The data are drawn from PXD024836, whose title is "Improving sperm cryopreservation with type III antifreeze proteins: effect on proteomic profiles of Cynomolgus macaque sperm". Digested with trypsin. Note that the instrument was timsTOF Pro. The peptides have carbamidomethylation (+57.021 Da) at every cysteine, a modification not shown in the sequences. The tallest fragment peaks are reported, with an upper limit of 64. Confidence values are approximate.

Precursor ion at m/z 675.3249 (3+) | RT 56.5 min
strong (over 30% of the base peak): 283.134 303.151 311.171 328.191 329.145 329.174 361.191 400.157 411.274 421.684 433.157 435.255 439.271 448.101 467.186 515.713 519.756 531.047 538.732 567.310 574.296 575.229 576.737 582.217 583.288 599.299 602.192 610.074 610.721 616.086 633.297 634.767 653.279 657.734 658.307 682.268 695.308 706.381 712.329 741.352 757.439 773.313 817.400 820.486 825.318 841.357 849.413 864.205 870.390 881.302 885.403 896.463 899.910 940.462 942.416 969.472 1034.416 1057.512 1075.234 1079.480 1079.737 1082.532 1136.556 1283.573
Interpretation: MGDPNLLEVLTEEGGHANK
Posterior probability: 90%
Alternative assignments: none in contention
Modified residues: none
Share of listed intensity explained: 18%
Bond coverage: 6 of 18
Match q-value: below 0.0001
Precursor neutral mass: 2022.953 Da
Order not shown by the fragments: M1-D3, P4-L7, V9-L10, T11-E12, G14-K19
Fragment matches: 574.296 is y16+++; 583.288 is y6; 633.297 is y12-H2O++; 695.308 is y7-NH3; 712.329 is y7; 741.352 is b7; 870.390 is b8; 942.416 is y9; 1136.556 is y11-H2O